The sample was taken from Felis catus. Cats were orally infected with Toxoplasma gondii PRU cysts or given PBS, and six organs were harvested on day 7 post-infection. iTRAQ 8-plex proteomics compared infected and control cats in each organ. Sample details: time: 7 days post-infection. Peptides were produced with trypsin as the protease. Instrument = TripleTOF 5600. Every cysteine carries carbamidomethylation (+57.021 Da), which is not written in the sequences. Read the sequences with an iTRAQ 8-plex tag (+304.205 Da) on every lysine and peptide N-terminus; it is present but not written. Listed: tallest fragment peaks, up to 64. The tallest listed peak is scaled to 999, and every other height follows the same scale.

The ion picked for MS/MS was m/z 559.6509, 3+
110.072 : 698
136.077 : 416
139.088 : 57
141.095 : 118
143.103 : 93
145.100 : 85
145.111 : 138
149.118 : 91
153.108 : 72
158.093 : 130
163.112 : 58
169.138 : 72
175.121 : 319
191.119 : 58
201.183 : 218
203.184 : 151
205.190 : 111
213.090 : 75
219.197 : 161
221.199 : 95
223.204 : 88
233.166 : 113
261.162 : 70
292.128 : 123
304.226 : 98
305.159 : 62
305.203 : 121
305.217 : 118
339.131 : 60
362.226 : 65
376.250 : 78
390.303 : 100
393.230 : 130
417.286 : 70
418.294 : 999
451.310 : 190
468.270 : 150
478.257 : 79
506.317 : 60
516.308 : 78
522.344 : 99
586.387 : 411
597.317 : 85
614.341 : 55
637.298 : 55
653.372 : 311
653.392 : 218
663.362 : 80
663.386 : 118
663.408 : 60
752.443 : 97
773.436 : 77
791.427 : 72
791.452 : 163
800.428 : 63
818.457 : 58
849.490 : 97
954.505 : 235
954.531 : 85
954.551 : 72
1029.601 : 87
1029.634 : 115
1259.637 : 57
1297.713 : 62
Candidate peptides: {"LPAHYQFLLDR": 0.99}
Mods: only the fixed ones
Error: -2.6 ppm
Intensity explained: 47%
Organism: Felis catus
Residues the ladder does not order: P2-A3, L8-D10
Fragment assignments:
| m/z | ion |
|---|---|
| 175.121 | y1 |
| 516.308 | y4 |
| 663.386 | y5 |
| 791.452 | y6 |
| 954.505 | y7 |
| 1259.637 | y10 |
| 418.294 | b1 |
| 586.387 | b3 |
| 362.226 | b4++ |
| 158.093 | y1-NH3 |
| 773.436 | y6-H2O |
| 390.303 | a1 |
| 233.166 | internal FL-CO |
| 261.162 | internal FL |
| 292.128 | internal YQ |
| 110.072 | immonium H |
| 136.077 | immonium Y |